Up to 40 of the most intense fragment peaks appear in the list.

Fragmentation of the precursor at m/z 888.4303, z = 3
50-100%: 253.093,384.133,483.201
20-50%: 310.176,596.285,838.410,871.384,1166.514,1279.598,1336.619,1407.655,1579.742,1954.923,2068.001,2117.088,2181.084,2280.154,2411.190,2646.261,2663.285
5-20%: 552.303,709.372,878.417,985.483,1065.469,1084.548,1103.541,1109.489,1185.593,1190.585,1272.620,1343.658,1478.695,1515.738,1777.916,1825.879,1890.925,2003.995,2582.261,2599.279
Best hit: DHMVLLEFVTAAGITH(cam)GM(ox)DELYK
Chance of being right: 0.70
Other possibilities: none
Measured neutral mass: 2662.269 Da
Ions assigned:
253.093 b2
310.176 y2
384.133 b3
483.201 b4
552.303 y4
596.285 b5
709.372 b6
838.410 b7
871.384 y7
985.483 b8
1065.469 y8
1084.548 b9
1166.514 y9
1185.593 b10
1272.620 y11-CH4SO
1279.598 y10
1336.619 y11
1343.658 y12-CH4SO
1407.655 y12
1478.695 y13
1515.738 y14-CH4SO
1579.742 y14
1825.879 y16
1890.925 y17-CH4SO
1954.923 y17
2003.995 y18-CH4SO
2068.001 y18
2117.088 y19-CH4SO
2181.084 y19
2280.154 y20
2411.190 y21
2663.285 prec

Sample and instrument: The sample derives from Flavobacterium johnsoniae. Sample conditions: strain: CJ1827 (streptomycin-resistant derivative of ATCC 17061); material: cell lysate; medium: Casitone Yeast Extract (CYE); extract: anti-GFP co-immunoprecipitation after DSSO cross-linking. Protease used: trypsin. The measurements were made on Q Exactive Plus. The software merged each recognised isotope cluster into one peak at charge 1.